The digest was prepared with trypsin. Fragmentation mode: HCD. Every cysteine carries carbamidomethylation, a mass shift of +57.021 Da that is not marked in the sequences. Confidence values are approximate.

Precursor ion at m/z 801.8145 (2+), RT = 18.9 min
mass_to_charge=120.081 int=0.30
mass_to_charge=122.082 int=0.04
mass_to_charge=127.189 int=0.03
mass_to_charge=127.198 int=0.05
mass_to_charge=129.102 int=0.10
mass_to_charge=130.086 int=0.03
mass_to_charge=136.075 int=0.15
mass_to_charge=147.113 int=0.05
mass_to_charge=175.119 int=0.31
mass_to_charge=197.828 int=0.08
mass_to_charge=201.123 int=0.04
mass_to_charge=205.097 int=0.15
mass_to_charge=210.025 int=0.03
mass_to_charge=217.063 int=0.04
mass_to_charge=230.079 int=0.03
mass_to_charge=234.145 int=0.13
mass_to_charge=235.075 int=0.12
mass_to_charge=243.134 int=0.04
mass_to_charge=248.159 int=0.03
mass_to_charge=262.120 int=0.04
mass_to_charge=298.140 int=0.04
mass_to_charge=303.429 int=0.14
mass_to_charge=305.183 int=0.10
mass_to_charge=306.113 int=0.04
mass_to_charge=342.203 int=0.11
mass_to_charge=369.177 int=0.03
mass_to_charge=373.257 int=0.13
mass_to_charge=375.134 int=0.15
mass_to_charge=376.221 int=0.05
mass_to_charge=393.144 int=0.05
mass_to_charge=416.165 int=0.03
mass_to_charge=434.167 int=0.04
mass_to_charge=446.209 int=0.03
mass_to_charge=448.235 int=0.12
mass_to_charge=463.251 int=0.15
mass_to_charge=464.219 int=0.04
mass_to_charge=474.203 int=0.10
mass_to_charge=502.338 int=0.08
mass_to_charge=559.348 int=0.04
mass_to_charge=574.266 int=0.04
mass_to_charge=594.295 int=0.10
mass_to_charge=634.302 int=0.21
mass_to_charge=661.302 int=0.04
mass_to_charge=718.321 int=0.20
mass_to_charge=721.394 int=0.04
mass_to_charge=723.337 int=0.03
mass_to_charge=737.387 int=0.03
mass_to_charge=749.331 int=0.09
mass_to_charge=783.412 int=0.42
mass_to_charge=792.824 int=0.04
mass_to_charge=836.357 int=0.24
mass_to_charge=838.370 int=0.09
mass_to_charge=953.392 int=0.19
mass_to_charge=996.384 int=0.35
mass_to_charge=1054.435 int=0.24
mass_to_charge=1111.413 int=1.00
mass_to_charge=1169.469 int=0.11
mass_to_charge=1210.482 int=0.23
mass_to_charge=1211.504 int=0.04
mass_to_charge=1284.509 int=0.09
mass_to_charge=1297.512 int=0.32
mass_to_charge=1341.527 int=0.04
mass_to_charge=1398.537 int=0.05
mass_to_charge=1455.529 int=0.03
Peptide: FGGGDDTDDEMSAASK
Posterior probability: 99%
Calculated monoisotopic mass: 1601.6151 Da; Matched intensity: 29%; Bonds covered: 14 of 15; Measured neutral mass: 1601.614 Da
Labelled peaks: 147.113 y1; 234.145 y2; 305.183 y3; 376.221 y4; 463.251 y5; 594.295 y6; 723.337 y7; 838.370 y8; 953.392 y9; 1054.435 y10; 1169.469 y11; 1284.509 y12; 1341.527 y13; 1398.537 y14; 205.097 b2; 262.120 b3; 434.167 b5; 129.102 y1-H2O; 130.086 y1-NH3; 416.165 b5-H2O; 792.824 prec-H2O²⁺; 230.079 internal GGD; 120.081 F immonium